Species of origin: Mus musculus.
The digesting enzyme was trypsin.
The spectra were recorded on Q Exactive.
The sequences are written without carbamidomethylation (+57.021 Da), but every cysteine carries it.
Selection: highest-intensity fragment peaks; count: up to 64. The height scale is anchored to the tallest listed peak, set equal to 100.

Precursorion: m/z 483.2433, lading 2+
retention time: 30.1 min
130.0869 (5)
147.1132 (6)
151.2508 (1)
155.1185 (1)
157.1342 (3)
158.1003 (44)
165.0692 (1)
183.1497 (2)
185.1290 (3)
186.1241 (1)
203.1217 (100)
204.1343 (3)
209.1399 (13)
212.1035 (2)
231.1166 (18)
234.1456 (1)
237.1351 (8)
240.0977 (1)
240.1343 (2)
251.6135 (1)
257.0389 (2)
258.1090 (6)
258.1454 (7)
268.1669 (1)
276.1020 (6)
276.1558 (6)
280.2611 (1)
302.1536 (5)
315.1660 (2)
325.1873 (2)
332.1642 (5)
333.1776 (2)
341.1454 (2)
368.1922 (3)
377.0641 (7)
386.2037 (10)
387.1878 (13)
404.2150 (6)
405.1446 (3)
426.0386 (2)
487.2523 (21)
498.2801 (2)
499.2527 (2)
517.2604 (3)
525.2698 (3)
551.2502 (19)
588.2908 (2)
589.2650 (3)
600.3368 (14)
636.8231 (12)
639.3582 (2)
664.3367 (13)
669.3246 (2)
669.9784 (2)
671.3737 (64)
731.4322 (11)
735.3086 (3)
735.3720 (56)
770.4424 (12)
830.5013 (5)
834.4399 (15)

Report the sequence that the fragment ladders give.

Precursor: m/z 483.2433; charge: 2+; neutral mass: 964.472 Da.

We read the y series from the C-terminus, starting from water plus a proton (19.018):
y1 147.1132: +128.0954 = K
y2 276.1558: +129.0426 = E
y3 404.2150: +128.0592 = Q
y4 551.2502: +147.0352 = M(+15.99)
y5 664.3367: +113.0865 = L/I
y6 735.3720: +71.0353 = A
y7 834.4399: +99.0679 = V
From the last y ion to the whole peptide (MH+): 131.04 = M

From a start of one proton (1.007), the b ions read from the N-terminal end:
b2 231.1166: +230.1093 = tentatively E + T, or M + V, order unknown
b3 302.1536: +71.0370 = A

The sequence assigned to this spectrum is MVALM(ox)QEK, and its computed mass is 964.472 Da. The mass differences alone cannot distinguish L from I.

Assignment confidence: 0.99
Fragment matches:
y1-17 130.0869
y1 147.1132
internal AL-28 157.1342
internal AL 185.1290
a2 203.1217
b2 231.1166
internal QE-18 240.0977
internal QE 258.1090
y2-18 258.1454
internal M(ox)Q 276.1020
y2 276.1558
b3 302.1536
internal ALM(ox) 332.1642
y6^2 368.1922
y3-18 386.2037
y3-17 387.1878
y3 404.2150
internal M(ox)QE 405.1446
y4-64 487.2523
y4 551.2502
y5-64 600.3368
y5 664.3367
y6-64 671.3737
y6 735.3720
y7-64 770.4424
y7 834.4399